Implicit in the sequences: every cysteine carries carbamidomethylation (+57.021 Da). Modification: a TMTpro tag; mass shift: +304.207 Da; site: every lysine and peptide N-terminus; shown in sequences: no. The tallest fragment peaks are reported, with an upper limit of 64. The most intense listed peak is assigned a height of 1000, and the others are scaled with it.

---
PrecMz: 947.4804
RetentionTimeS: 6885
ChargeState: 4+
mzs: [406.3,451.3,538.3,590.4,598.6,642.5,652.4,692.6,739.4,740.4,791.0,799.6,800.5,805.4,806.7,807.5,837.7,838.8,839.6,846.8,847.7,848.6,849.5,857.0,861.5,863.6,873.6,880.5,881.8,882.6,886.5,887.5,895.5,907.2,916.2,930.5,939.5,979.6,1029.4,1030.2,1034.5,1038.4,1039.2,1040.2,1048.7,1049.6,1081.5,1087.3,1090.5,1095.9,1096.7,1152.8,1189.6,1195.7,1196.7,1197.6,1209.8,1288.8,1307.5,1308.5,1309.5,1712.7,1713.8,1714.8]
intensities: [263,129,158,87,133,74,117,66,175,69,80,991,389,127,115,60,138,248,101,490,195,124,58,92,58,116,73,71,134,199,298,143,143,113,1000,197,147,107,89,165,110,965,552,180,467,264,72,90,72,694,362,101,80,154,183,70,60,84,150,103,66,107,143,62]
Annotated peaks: b12^2 at 799.6 | y17^2 at 1038.4 | y18^2 at 1095.9 | y13^2 at 846.8 | b17^2 at 1048.7 | y5 at 886.5 | b1 at 406.3 | b8 at 1196.7 | y4 at 739.4 | y2 at 538.3 | y8 at 1195.7 | a6 at 939.5 | y5 isotope at 887.5 | y8^2 at 598.6 | y1 at 451.3 | y3 at 652.4 | b13 at 1712.7 | b13^2 at 857.0 | b3 at 590.4 | b9^2 at 642.5 | b7 at 1081.5 | b8 isotope at 1197.6 | y4 isotope at 740.4
Top hit: TPSTM[Oxidation]ENDSSNLDPSQAPSLAQPLVFSNSK, probability 0.99
Mods: oxidation on M5
Calculated mass: 3785.8915 Da
Backbone bonds with an ion: 14 of 29
Protein: Ubiquitin-associated protein 2-like (UBAP2L, Q14157)
Protein positions: 291-320
Taxon: Homo sapiens
Order taken from the database: P2-S3, T4-N7, S10-L12, P14-A17, P18-Q22, P23-V25

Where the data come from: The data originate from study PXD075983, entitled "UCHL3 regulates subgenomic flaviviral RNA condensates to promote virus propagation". The sample under study is from Homo sapiens. Sample details: strain: HEK293; material: streptavidin pulldown of cell lysate; extract: biotinylated proteins (BASU proximity labelling, streptavidin enrichment); mixed conditions: ZIKV sfRNA-BoxB or control RNA motif, Zika virus or mock infection. The proteins had been digested by trypsin. Acquisition: CID on Q Exactive HF. Fragments were measured at unit resolution, so match them within 0.5 m/z.